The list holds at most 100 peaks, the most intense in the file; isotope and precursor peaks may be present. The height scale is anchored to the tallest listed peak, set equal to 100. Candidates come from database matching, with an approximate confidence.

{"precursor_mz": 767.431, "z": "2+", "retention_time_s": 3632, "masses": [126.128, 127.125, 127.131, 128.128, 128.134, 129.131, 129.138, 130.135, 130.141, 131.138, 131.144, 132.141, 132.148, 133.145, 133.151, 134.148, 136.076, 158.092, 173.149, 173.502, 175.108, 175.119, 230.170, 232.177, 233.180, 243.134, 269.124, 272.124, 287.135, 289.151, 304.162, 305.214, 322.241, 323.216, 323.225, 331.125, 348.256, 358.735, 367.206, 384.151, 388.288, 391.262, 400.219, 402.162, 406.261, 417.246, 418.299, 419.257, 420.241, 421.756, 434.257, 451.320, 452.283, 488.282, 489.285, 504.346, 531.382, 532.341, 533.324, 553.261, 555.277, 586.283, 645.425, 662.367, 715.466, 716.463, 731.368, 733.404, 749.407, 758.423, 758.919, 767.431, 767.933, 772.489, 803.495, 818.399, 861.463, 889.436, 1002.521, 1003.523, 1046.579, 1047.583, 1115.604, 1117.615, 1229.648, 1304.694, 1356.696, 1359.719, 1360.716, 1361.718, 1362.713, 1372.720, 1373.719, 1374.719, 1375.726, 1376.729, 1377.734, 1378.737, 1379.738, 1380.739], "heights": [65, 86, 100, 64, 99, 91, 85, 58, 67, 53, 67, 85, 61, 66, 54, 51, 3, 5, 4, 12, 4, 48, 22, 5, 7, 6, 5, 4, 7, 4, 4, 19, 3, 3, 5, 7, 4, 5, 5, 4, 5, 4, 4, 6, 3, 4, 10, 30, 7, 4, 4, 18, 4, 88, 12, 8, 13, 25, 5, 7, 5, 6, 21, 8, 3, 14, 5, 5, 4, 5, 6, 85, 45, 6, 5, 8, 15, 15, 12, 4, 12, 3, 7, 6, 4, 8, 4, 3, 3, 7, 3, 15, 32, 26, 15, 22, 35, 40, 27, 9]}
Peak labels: reporter ion at 126.13 | reporter ion at 127.13 | reporter ion at 127.13 | reporter ion at 128.13 | reporter ion at 128.13 | reporter ion at 129.13 | reporter ion at 129.14 | reporter ion at 130.14 | reporter ion at 130.14 | reporter ion at 131.14 | reporter ion at 131.14 | reporter ion at 132.14 | reporter ion at 132.15 | reporter ion at 133.15 | reporter ion at 133.15 | reporter ion at 134.15 | y1-NH3 at 158.09 | y1 at 175.12 | internal IE at 243.13 | y2-NH3 at 287.14 | y2 at 304.16 | cleaved tag at 305.21 | internal SGAD at 331.13 | a1 at 391.26 | y3-NH3 at 400.22 | y3 at 417.25 | b1 at 419.26 | y4 at 488.28 | y4 iso1 at 489.29 | a2 at 504.35 | b2 at 532.34 | y5-NH3 at 586.28 | b3 at 645.43 | b4 at 716.46 | y7 at 731.37 | precursor-H2O(2+) at 758.42 | precursor-NH3(2+) at 758.92 | precursor(2+) at 767.43 | precursor(2+) iso1 at 767.93 | b5 at 803.50 | y8 at 818.40 | y9 at 889.44 | y10 at 1002.52 | y10 iso1 at 1003.52 | b8 at 1046.58 | b8 iso1 at 1047.58 | y11 at 1115.60 | b9 at 1117.62
Leading candidate: (+304.21)-NLLASGADAIER, probability 99%
Theoretical neutral mass: 1532.8483 Da
Cleavages seen: 9 of 11
Source protein: ATP-binding cassette sub-family D member 2 (Abcd2, Q9QY44)

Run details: Species: Rattus norvegicus. Recorded for this sample: material: whole brain. The enzyme used for digestion was trypsin. Which instrument and fragmentation? Orbitrap Fusion and HCD.